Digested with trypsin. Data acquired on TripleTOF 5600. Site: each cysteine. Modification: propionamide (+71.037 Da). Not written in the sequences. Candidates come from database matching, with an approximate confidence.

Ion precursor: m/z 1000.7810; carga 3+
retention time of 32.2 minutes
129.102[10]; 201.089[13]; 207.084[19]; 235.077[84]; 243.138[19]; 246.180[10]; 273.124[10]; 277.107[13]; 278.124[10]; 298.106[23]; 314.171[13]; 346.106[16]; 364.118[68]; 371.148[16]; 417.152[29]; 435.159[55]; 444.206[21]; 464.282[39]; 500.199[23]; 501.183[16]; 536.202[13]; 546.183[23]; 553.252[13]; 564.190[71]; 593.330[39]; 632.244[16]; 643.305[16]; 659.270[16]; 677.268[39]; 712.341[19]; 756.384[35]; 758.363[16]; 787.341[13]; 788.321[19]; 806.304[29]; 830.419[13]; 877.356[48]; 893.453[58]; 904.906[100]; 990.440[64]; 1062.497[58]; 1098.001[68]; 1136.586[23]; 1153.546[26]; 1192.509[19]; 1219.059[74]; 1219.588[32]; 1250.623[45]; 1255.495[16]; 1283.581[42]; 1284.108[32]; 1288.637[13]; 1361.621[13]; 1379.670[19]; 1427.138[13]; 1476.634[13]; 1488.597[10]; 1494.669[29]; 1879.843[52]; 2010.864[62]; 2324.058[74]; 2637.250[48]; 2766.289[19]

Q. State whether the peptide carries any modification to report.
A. Yes. The peptide carries the following: oxidation on M1.

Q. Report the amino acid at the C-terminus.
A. K = lysine.

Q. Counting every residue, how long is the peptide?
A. Peptide length = 27 residues.

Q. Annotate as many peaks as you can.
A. 246.180 y2; 464.282 y4; 593.330 y5; 756.384 y6; 893.453 y7; 1136.586 y10; 1250.623 y11; 1379.670 y12; 1494.669 y13; 904.906 y16++; 1879.843 y17; 2010.864 y18; 1062.497 y19++; 1098.001 y20++; 2324.058 y21; 1219.059 y22++; 1283.581 y23++; 2637.250 y24; 2766.289 y25; 1427.138 y26++; 235.077 b2; 364.118 b3; 435.159 b4; 564.190 b5; 677.268 b6; 877.356 b8; 990.440 b9; 1192.509 b11; 129.102 y1-H2O; 1361.621 y12-H2O; 1153.546 y21-H2O++; 346.106 b3-H2O; 500.199 b5-CH4SO; 546.183 b5-H2O; 659.270 b6-H2O; 788.321 b7-H2O; 536.202 a5; 314.171 int(AEI)

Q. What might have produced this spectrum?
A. M(ox)SEAEIEALMAGQEDENGSVHYEAFVK
Est. probability: 99%
Other contenders: -